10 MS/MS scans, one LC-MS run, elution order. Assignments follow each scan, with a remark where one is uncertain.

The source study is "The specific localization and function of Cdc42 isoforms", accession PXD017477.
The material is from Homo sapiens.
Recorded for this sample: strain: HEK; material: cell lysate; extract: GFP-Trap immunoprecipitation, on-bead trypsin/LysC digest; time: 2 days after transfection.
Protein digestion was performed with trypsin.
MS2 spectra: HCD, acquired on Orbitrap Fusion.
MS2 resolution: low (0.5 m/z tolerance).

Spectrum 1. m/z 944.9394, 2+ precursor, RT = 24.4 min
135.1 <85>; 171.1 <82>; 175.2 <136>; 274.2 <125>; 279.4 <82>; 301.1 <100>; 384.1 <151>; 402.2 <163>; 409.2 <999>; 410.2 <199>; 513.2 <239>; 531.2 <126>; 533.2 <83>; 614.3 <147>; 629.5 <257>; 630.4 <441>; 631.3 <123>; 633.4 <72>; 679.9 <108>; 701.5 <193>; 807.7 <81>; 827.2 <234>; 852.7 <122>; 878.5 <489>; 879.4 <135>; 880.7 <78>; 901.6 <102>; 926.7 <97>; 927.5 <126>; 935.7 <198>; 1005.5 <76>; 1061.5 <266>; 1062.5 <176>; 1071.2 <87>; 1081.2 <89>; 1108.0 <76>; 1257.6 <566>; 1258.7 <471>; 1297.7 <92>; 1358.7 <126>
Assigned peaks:
533.2 → y6
630.4 → y7 +P
701.5 → y8 +A
901.6 → y10 +EA
1061.5 → y12 +GC
1257.6 → y14 +PV
629.5 → y14(2+)
1358.7 → y15 +T
679.9 → y15(2+)
301.1 → b4
402.2 → b5 +T
531.2 → b6 +E
384.1 → b5-H2O
513.2 → b6-H2O
614.3 → b7-H2O
631.3 → y7 13C
1062.5 → y12 13C
1258.7 → y14 13C
Sequences that fit:
1. [+42.0106]-SGGGTETPVGCEAAPGGGSKK (90%)

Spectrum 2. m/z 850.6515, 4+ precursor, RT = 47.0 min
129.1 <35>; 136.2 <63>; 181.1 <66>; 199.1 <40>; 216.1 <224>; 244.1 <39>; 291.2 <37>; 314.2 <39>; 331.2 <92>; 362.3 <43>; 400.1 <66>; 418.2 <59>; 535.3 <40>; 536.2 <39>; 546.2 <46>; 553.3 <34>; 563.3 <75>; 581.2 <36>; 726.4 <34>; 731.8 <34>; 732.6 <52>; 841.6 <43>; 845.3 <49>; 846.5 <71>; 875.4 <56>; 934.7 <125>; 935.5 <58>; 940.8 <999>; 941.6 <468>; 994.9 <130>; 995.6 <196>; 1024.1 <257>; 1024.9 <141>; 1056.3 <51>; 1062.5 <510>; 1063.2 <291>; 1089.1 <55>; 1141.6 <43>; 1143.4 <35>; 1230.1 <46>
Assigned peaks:
291.2 → y3 +SGK
362.3 → y4 +A
726.4 → y7 +HNL
1141.6 → y11
940.8 → y27(3+)
994.9 → y28(3+) +Y
1024.1 → y29(3+) +S
1062.5 → y30(3+) +D
216.1 → b2 +SQ
331.2 → b3 +D
418.2 → b4 +S
581.2 → b5 +Y
129.1 → y1-H2O
935.5 → y9-H2O
934.7 → y27-H2O(3+)
199.1 → b2-NH3
314.2 → b3-NH3
400.1 → b4-H2O
563.3 → b5-H2O
553.3 → a5
136.2 → immonium Y
Sequences that fit:
1. SQDSYPVSPRPFSSPSMSPSHGMNIHNLASGK (90%)
Modified residues: none | Elemental formula: C145H223N43O48S2 | Mass error: -0.1 ppm

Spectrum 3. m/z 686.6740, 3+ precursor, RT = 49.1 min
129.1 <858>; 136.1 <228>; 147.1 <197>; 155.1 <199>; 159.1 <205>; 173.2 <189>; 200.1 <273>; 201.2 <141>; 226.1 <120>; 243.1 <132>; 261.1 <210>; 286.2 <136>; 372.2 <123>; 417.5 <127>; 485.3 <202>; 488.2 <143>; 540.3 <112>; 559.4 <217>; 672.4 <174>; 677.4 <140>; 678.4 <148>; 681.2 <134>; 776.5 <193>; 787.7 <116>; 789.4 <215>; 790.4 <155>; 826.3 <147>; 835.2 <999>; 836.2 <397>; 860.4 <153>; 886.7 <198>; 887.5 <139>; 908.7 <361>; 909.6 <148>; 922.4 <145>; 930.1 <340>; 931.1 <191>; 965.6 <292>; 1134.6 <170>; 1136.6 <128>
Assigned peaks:
147.1 → y1 +K
261.1 → y2 +N
488.2 → y4 +NI
559.4 → y5 +A
672.4 → y6 +L
1134.6 → y10
835.2 → y16(2+)
886.7 → y17(2+) +C
930.1 → y18(2+) +S
965.6 → y19(2+) +A
129.1 → b2 +AG
200.1 → b3 +A
243.1 → y2-H2O
372.2 → b5-H2O
136.1 → immonium Y
Sequences that fit:
1. AGASCPSGGHVADIYLANINK (90%)

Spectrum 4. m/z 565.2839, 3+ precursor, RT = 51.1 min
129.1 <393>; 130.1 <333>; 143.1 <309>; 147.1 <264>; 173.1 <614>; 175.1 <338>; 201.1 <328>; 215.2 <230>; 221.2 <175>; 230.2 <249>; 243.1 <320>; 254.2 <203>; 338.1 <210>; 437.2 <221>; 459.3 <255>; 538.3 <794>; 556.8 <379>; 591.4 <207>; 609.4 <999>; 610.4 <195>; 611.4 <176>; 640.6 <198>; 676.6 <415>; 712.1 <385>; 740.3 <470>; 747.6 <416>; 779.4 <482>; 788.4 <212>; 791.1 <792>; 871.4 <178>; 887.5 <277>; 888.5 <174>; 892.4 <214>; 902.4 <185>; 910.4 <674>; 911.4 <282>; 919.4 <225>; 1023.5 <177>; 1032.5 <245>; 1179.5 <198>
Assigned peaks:
147.1 → y1 +K
919.4 → y7
1032.5 → y8 +I
1179.5 → y9 +F
640.6 → y10(2+) +T
676.6 → y11(2+) +A
712.1 → y12(2+) +A
747.6 → y13(2+) +A
791.1 → y14(2+) +S
201.1 → b2 +IS
129.1 → y1-H2O
902.4 → y7-NH3
254.2 → b3-H2O
1023.5 → b10-NH3
173.1 → a2
Sequences that fit:
1. ISAAATFIQHECFQK (90%)

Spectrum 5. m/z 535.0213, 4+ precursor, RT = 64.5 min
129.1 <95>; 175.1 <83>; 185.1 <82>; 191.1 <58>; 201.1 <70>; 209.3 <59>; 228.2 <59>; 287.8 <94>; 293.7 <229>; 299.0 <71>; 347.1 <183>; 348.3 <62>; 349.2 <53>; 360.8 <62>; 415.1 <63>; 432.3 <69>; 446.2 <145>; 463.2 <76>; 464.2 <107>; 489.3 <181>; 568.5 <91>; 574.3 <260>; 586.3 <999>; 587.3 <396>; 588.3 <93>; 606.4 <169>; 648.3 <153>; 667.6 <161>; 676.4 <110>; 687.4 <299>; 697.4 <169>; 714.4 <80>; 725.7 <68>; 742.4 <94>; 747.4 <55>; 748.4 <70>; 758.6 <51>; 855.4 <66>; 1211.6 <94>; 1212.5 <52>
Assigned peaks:
687.4 → y6
1211.6 → y11
606.4 → y11(2+)
347.1 → b6(2+)
464.2 → b8(2+) +SF
725.7 → b13(2+)
714.4 → y13-H2O(2+)
1212.5 → y11 13C
Sequences that fit:
1. KNQHLASFPGWLAMAHLSE (90%)
Modified residues: none | Elemental formula: C97H145N27O26S | Mass error: -0.6 ppm

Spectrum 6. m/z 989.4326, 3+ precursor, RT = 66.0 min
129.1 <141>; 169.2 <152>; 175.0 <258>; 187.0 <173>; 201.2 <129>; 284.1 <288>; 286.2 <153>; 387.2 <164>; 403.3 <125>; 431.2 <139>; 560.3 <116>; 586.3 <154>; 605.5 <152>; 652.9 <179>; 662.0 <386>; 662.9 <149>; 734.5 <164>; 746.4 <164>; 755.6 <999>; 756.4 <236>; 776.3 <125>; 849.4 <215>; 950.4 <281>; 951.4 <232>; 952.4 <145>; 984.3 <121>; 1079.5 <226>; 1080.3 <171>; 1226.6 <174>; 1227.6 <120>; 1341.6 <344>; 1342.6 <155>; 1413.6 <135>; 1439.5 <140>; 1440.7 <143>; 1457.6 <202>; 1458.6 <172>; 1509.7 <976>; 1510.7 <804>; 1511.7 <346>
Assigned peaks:
605.5 → y5
734.5 → y6 +E
849.4 → y7 +D
950.4 → y8 +T
1079.5 → y9 +E
1226.6 → y10 +F
1341.6 → y11 +D
1509.7 → y13 +PA
755.6 → y13(2+)
1457.6 → b15
175.0 → b2 or y1
1080.3 → y9 13C
1227.6 → y10 13C
1342.6 → y11 13C
1458.6 → b15 13C
1510.7 → y13 13C
Sequences that fit:
1. SSSGSSDSKESMSTVPADFETDESVLMR (90%)
Modified residues: none | Elemental formula: C119H192N32O52S2 | Mass error: -1.5 ppm

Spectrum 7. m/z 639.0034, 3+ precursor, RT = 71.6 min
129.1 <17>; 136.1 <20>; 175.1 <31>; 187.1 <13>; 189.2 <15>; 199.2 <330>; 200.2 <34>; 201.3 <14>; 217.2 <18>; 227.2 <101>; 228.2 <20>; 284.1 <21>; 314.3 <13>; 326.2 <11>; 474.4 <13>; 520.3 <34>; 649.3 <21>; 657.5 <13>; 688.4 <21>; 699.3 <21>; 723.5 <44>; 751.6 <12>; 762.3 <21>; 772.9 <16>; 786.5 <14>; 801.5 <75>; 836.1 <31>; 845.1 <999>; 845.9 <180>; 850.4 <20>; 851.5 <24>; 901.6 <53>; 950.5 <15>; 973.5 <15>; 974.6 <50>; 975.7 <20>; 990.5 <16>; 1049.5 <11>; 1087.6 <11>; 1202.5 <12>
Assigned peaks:
175.1 → y1 +R
520.3 → y4 +CIE
649.3 → y5 +E
762.3 → y6 +L
990.5 → y8 +EV
1202.5 → y10 +PD
723.5 → y12(2+) +SR
801.5 → y14(2+) +GV
845.1 → y15(2+) +S
901.6 → y16(2+) +I
227.2 → b2 +LI
836.1 → y15-H2O(2+)
199.2 → a2
Sequences that fit:
1. LISGVSRPDEVLECIER (90%)

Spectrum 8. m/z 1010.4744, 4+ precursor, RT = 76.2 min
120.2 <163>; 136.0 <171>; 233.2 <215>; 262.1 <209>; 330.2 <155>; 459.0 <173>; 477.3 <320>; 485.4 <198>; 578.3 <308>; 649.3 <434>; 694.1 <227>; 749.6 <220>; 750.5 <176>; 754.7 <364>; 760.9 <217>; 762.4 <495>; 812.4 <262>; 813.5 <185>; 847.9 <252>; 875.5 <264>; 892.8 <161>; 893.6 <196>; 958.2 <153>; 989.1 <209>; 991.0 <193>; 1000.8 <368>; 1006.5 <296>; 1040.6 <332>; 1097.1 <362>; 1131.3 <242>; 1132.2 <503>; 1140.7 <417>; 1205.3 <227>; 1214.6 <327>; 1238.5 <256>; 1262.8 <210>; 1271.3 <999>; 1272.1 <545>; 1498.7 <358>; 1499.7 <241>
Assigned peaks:
262.1 → y2 +DK
477.3 → y5 +GSA
578.3 → y6 +T
649.3 → y7 +A
762.4 → y8 +L
875.5 → y9 +I
1498.7 → y14
1000.8 → y28(3+)
989.1 → b19(2+)
1040.6 → b20(2+) +C
694.1 → b20(3+)
1097.1 → b21(2+) +L
1140.7 → b22(2+) +S
760.9 → b22(3+)
1271.3 → b24(2+) +FN
847.9 → b24(3+)
1205.3 → b23-H2O(2+)
1238.5 → y12 or y23(2+)
120.2 → immonium F
136.0 → immonium Y
1499.7 → y14 13C
Sequences that fit:
1. SNNTSKPSHSVDAHTAEVNCLSFNPYSEFILATGSADK (90%)

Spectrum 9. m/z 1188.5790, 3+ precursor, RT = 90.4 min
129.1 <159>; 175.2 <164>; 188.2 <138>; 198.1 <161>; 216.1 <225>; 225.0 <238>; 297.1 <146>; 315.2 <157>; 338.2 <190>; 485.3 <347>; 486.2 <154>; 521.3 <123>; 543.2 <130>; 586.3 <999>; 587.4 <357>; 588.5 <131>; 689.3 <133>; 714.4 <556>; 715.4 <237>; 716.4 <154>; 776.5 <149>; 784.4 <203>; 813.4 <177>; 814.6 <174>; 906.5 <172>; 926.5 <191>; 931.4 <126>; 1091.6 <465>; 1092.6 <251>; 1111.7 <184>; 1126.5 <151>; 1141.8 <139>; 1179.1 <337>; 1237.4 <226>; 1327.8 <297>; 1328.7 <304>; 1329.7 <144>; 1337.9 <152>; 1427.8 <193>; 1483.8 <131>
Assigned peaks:
297.1 → y5(2+)
1091.6 → y11
1483.8 → y15
225.0 → b2 +SH
338.2 → b3 +L
1427.8 → b13
714.4 → b13(2+)
1237.4 → b23(2+)
129.1 → y1-H2O
1092.6 → y11 13C
Sequences that fit:
1. SHLNFSMLESPALHCQPSTSSAFPIGSSGFSLVK (60%)

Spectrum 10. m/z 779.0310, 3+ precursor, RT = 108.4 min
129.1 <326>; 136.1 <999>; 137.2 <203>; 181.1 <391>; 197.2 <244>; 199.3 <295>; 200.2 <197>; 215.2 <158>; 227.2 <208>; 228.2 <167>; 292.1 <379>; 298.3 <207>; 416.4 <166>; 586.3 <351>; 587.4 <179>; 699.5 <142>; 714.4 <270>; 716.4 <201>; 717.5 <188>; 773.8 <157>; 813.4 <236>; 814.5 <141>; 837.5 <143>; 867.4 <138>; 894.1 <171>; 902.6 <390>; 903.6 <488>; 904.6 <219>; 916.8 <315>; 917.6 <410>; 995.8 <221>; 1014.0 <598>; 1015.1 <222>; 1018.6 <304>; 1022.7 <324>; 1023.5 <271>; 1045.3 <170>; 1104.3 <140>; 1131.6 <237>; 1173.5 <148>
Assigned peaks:
199.3 → y3(2+) +FCK
1045.3 → y8
1173.5 → y9 +K
837.5 → y13(2+)
894.1 → y14(2+) +L
1022.7 → y16(2+) +QE
292.1 → b2 +YQ
129.1 → y1-H2O
699.5 → y11-H2O(2+)
136.1 → immonium Y
Sequences that fit:
1. YQQELEEEIKELYENFCK (90%)